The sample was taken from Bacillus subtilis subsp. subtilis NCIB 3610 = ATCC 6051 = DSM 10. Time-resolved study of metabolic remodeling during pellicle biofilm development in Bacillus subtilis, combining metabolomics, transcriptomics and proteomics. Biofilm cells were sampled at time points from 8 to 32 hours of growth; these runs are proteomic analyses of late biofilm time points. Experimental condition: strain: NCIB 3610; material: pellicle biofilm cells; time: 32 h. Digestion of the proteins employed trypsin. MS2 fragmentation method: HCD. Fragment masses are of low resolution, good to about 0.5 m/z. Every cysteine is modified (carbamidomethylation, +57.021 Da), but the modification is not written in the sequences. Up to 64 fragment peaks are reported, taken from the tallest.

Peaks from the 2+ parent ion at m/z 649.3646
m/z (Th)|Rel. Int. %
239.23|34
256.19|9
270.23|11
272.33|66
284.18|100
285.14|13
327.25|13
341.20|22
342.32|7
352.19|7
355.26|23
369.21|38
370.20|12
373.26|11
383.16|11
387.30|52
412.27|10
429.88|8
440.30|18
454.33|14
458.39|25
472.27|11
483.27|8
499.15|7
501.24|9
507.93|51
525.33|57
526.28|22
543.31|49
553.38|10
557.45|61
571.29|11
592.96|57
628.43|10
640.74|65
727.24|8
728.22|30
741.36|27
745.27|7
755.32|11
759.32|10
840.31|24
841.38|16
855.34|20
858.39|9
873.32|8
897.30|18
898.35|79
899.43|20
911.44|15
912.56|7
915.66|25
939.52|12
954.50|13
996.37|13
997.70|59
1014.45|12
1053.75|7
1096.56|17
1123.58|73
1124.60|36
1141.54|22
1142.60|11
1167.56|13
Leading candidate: IAVVGLSDRPDR [0.99]
Elemental formula: C55H96N18O18
Theoretical neutral mass: 1296.7150 Da
Cleavages seen: 9 of 11
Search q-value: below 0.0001
Protein: Uncharacterized protein YneT (yneT, Q45065)
Organism: Bacillus subtilis
Observed mass: 1296.715 Da
Order taken from the database: S7-D8, P10-D11
Peak assignments:
256.19 a3
284.18 b3
355.26 a4
373.26 y6^2+
383.16 b4
387.30 y3
412.27 a5
429.88 y7^2+
440.30 b5
458.39 y8^2+
507.93 y9^2+
543.31 y4
553.38 b6
557.45 y10^2+
592.96 y11^2+
640.74 precursor-H2O^2+
745.27 y6
755.32 b8
858.39 y7
911.44 b9
912.56 b9 M+1
915.66 y8
1014.45 y9
1096.56 y10-NH3
1123.58 b11
1124.60 b11 M+1